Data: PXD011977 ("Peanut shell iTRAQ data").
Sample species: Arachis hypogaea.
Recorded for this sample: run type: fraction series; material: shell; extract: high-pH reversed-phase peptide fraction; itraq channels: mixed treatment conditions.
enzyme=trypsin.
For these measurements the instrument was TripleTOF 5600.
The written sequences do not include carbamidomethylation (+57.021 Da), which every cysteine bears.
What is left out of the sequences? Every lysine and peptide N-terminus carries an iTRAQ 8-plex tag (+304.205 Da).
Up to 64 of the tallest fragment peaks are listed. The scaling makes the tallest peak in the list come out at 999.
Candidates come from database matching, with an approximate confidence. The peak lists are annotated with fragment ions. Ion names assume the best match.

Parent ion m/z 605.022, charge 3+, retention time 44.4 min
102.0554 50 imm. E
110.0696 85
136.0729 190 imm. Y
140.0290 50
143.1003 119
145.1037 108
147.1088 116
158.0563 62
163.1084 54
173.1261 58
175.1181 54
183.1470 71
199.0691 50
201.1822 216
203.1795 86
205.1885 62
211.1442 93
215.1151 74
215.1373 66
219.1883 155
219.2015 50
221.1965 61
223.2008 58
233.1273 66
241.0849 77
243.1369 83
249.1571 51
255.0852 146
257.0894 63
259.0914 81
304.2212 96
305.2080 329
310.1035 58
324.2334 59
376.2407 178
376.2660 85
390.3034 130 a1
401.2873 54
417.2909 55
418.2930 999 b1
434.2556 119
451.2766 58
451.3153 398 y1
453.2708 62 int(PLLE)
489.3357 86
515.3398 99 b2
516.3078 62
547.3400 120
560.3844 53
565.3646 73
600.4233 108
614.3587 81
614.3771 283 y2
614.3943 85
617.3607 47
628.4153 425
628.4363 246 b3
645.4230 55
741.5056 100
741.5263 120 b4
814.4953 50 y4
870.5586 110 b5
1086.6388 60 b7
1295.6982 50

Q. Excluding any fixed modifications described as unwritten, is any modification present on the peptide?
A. No modification to report.

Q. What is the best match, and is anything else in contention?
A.
1) LPLLEESLYK: high

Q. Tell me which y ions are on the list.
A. y1, y2 and y4.

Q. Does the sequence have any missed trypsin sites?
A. It has none.

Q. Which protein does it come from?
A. 3-hydroxyisobutyryl-CoA hydrolase (Ahy_A09g045894, A0A445BND1), residues 196 to 205 (other genes whose proteins hold it: 2).

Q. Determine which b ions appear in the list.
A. b1, b2, b3, b4, b5 and b7.